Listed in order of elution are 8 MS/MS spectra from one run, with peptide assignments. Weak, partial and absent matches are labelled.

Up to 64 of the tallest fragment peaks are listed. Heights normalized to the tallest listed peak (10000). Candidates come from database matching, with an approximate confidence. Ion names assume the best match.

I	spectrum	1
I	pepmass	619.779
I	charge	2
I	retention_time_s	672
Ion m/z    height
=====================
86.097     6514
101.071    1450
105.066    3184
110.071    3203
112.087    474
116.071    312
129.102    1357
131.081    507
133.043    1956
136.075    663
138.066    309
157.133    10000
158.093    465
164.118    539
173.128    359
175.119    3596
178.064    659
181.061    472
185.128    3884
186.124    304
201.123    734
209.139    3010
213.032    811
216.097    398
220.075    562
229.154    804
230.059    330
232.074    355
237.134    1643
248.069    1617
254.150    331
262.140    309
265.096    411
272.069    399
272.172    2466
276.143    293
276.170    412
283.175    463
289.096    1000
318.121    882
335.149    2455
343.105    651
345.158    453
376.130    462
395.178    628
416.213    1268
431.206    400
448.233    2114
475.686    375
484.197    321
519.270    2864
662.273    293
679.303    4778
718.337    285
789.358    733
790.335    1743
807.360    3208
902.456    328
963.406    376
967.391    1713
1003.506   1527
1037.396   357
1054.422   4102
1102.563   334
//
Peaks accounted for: 86.10 L/I immonium, 101.07 Q immonium, 112.09 R-NH3 immonium, 133.04 C(cam) immonium, 157.13 a2, 158.09 y1-NH3, 173.13 int. LS-CO, 175.12 y1, 185.13 b2, 201.12 int. LS, 220.08 int. SC(+57.02)-CO, 230.06 int. SC(+57.02)-H2O, 232.07 int. C(+57.02)A, 248.07 int. SC(+57.02), 254.15 b3-H2O, 289.10 int. C(+57.02)Q, 318.12 y2-NH3, 335.15 y2, 345.16 int. C(+57.02)AL, 376.13 int. SC(+57.02)Q, 431.21 y3-NH3, 448.23 y3, 475.69 y7-NH3++, 484.20 y7++, 519.27 y4, 662.27 y5-NH3, 679.30 y5, 790.34 y6-NH3, 807.36 y6, 967.39 y7, 1037.40 y8-NH3, 1054.42 y8
ID: ALSC(+57.02)QC(+57.02)ALC(+57.02)R (99%)
Matched intensity: 67%
Bond coverage: 8 of 9
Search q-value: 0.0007
Peptide ends: one end was not made by the enzyme

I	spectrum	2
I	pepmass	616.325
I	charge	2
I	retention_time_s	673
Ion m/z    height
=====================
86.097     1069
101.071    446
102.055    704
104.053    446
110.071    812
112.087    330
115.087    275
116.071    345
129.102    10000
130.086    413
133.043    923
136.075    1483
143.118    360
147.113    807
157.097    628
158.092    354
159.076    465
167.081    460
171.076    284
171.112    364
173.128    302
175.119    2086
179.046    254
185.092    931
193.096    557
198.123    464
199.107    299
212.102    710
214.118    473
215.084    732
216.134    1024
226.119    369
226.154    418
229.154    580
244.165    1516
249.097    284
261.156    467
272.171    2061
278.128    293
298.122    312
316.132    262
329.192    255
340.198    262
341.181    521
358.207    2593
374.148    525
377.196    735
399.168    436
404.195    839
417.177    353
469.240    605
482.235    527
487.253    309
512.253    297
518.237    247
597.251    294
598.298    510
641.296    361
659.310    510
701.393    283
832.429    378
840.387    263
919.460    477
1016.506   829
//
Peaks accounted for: 86.10 L/I immonium, 102.06 E immonium, 104.05 M immonium, 129.10 y1-H2O, 130.09 y1-NH3, 147.11 y1, 198.12 b2-H2O, 199.11 b2-NH3, 216.13 b2, 261.16 y2, 298.12 int. PSM-H2O, 316.13 int. PSM, 340.20 y3-H2O, 341.18 y3-NH3, 358.21 y3, 417.18 int. PSMT, 469.24 y4-H2O, 487.25 y4, 659.31 int. PSMTLE, 701.39 y6, 832.43 y7, 919.46 y8, 1016.51 y9
ID: SKPSMTLEPNK (99%)
Matched intensity: 49%
Bond coverage: 8 of 10
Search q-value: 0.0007
Source protein: CD276 antigen (CD276, Q5ZPR3)
Peptide ends: one end was not made by the enzyme

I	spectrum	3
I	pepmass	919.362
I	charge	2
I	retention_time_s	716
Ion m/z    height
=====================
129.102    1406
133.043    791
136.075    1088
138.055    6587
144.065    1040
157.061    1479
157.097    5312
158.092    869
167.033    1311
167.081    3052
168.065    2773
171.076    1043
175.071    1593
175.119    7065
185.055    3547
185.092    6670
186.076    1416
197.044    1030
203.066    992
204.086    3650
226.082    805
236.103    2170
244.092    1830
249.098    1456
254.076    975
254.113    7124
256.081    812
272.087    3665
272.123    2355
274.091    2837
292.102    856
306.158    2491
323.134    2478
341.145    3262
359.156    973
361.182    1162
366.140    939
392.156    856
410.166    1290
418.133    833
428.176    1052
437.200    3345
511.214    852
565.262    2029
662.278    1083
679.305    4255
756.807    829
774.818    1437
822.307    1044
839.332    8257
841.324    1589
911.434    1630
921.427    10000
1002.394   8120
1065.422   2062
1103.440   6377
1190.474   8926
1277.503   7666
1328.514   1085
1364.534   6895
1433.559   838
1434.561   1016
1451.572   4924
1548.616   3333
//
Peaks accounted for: 133.04 C(cam) immonium, 136.08 Y immonium, 157.10 int. SP-CO, 158.09 y1-NH3, 167.08 int. SP-H2O, 175.07 a2, 175.12 y1, 185.06 b2-H2O, 185.09 int. SP, 203.07 b2, 254.11 int. SSP-H2O, 272.09 b3-H2O, 272.12 int. SSP, 306.16 y2, 359.16 int. SSPS, 437.20 y3, 565.26 y4, 662.28 y5-NH3, 679.31 y5, 774.82 y13++, 822.31 y6-NH3, 839.33 y6, 1002.39 y7, 1103.44 y8, 1190.47 y9, 1277.50 y10, 1364.53 y11, 1433.56 y12-H2O, 1434.56 y12-NH3, 1451.57 y12, 1548.62 y13
ID: DSSPSSSSTYC(+57.02)NQMMR (99%)
Matched intensity: 65%
Bond coverage: 14 of 15
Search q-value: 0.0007
Source protein: Ribonuclease pancreatic (RNASE1, P07998)
Location: 44-59
Peptide ends: one end was not made by the enzyme

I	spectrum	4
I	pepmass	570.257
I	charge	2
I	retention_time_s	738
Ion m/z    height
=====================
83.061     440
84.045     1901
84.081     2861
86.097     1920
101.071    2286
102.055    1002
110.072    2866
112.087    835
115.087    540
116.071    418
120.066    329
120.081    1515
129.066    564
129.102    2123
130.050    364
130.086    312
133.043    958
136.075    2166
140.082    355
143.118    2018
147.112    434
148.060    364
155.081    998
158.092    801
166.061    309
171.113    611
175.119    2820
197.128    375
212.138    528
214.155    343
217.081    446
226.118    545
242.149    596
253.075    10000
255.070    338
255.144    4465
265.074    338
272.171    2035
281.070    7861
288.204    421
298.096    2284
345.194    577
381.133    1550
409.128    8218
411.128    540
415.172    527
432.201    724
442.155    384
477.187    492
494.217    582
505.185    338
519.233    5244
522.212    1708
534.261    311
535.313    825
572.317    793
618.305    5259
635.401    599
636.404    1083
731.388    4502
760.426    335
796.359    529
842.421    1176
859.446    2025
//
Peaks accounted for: 84.05 Q-NH3 immonium, 86.10 L/I immonium, 101.07 Q immonium, 110.07 H immonium, 112.09 R-NH3 immonium, 133.04 C(cam) immonium, 158.09 y1-NH3, 175.12 y1, 214.16 int. QL-CO, 242.15 int. QL, 253.08 a2, 255.14 y2-NH3, 272.17 y2, 281.07 b2, 381.13 a3, 409.13 b3, 415.17 y3-NH3, 432.20 y3, 494.22 a4, 505.19 b4-NH3, 519.23 y4, 522.21 b4, 618.31 y5, 731.39 y6, 842.42 y7-NH3, 859.45 y7
ID: C(+39.99)HQLVSC(+57.02)PR (75%); anything else (25%)

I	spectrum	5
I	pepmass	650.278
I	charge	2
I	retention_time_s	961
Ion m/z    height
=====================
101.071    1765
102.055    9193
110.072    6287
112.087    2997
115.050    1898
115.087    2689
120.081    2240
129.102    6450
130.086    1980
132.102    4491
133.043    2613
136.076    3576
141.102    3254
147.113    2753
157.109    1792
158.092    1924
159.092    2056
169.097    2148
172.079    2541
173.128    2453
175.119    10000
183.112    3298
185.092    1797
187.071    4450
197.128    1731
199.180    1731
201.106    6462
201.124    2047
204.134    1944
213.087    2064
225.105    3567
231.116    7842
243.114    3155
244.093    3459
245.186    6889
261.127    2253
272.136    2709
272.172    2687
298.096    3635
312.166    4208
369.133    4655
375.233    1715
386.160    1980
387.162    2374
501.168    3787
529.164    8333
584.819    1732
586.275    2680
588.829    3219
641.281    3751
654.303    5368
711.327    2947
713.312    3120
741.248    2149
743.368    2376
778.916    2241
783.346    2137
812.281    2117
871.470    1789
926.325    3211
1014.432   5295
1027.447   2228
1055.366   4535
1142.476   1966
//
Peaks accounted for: 102.06 E immonium, 110.07 H immonium, 132.10 y1, 133.04 C(cam) immonium, 244.09 int. DAG, 245.19 y2, 369.13 b3, 501.17 a4, 529.16 b4, 741.25 b6, 812.28 b7, 926.33 b9, 1055.37 b10
ID: AC(+57.02)HC(+57.02)PDAGGELI (99%)
Matched intensity: 28%
Bond coverage: 7 of 11
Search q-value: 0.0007
Source protein: Fibulin-2 (FBLN2, P98095)
Location: 159-170
Peptide ends: one end was not made by the enzyme

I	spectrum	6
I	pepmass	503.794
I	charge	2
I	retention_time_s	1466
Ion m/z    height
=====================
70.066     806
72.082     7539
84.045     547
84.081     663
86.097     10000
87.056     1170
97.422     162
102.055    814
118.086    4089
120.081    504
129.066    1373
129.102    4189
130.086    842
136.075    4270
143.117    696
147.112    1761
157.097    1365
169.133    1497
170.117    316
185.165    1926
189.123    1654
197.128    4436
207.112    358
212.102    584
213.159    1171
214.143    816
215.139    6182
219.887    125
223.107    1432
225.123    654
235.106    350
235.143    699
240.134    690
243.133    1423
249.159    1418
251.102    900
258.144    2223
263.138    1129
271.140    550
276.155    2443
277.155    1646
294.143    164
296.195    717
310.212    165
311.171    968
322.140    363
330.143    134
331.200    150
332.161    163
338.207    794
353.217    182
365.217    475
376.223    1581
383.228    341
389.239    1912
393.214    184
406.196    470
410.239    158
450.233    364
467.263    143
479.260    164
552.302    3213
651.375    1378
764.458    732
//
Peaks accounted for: 72.08 V immonium, 84.05 E-H2O immonium, 84.08 K-NH3 immonium, 86.10 L/I immonium, 102.06 a1, 129.10 y1-H2O, 130.09 y1-NH3, 136.08 Y immonium, 147.11 y1, 185.17 int. LV-CO, 213.16 int. LV, 215.14 a2, 225.12 b2-H2O, 235.14 int. VY-CO, 243.13 b2, 249.16 int. YL-CO, 258.14 y2-H2O, 263.14 int. VY, 276.16 y2, 277.16 int. YL, 338.21 b3-H2O, 376.22 int. LVY, 389.24 y3, 406.20 int. YLE, 552.30 y4, 651.38 y5, 764.46 y6
ID: EILVYLEK (99%)
Matched intensity: 68%
Bond coverage: 6 of 7
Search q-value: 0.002
Source protein: Prosaposin (PSAP, P07602)
Location: 85-92
Peptide ends: one end was not made by the enzyme

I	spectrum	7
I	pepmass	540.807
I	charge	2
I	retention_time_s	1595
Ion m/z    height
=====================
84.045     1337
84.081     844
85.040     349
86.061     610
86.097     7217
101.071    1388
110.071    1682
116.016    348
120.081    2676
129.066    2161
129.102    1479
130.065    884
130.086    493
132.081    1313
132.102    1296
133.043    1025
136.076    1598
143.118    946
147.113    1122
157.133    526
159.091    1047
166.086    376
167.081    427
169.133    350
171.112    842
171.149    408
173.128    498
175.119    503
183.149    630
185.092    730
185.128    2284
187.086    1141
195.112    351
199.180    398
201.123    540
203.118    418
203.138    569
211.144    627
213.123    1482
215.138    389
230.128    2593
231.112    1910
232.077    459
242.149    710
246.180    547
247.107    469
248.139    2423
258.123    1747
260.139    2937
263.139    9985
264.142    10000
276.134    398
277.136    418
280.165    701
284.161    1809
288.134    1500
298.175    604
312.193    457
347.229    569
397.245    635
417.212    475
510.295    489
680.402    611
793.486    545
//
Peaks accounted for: 84.08 K-NH3 immonium, 86.10 L/I immonium, 129.10 y1-H2O, 130.09 y1-NH3, 136.08 Y immonium, 147.11 y1, 159.09 W immonium, 246.18 y2, 260.14 a2, 288.13 b2, 312.19 y5++, 347.23 y3, 397.25 y7++, 510.30 y4, 680.40 y6, 793.49 y7
ID: TWIGIYTVK (95%)
Matched intensity: 26%
Bond coverage: 7 of 8
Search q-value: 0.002
Source protein: Mammalian ependymin-related protein 1 (EPDR1, Q9UM22)
Location: 162-170
Peptide ends: one end was not made by the enzyme

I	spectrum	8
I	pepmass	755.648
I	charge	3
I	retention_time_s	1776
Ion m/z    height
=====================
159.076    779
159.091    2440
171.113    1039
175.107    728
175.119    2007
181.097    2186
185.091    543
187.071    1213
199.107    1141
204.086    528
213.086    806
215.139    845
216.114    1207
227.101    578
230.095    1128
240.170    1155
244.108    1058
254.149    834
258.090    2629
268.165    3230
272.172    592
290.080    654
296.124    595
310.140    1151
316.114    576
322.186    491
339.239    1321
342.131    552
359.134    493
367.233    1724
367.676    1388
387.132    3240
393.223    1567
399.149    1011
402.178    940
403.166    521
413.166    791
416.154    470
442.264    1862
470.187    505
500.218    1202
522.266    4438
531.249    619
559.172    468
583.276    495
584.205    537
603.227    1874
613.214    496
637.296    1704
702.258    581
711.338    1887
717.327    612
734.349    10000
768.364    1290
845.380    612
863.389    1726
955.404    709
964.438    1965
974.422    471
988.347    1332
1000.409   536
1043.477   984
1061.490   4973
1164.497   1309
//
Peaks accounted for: 159.08 a2, 159.09 W immonium, 171.11 int. PT-CO, 175.12 y1, 181.10 int. PT-H2O, 185.09 int. DP-CO, 187.07 b2, 199.11 int. PT, 213.09 int. DP, 216.11 int. GW-CO, 227.10 int. EP, 230.10 int. PC(+57.02)-CO, 244.11 int. GW, 258.09 int. PC(+57.02), 290.08 int. C(+57.02)E, 310.14 y5-H2O++, 316.11 int. DEA, 322.19 y2, 342.13 int. EPD, 359.13 int. WGD, 367.68 y6++, 387.13 int. PC(+57.02)E, 393.22 y3, 403.17 int. C(+57.02)EL, 413.17 int. PDEA, 416.15 int. GWGD, 500.22 int. PC(+57.02)EL, 522.27 y4, 531.25 y9++, 637.30 y5, 717.33 y6-NH3, 734.35 y6, 845.38 y7-H2O, 863.39 y7, 964.44 y8, 1043.48 y9-H2O, 1061.49 y9
ID: EGWGDPC(+57.02)ELC(+57.02)PTEPDEAFR (99%)
Matched intensity: 68%
Bond coverage: 10 of 18
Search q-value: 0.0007
Source protein: Fibrillin-1 (FBN1, P35555)
Location: 2090-2108
Peptide ends: one end was not made by the enzyme

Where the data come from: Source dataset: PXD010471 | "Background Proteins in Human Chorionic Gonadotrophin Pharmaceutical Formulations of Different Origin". The sample was sourced from Homo sapiens. Formulations dissolved in 50 mM TEAB, reduced with DTT, alkylated with iodoacetamide, trypsin-digested overnight; LC-MS/MS on a Q Exactive. For digestion, trypsin was used. Precursors were fragmented using HCD; instrument: Q Exactive.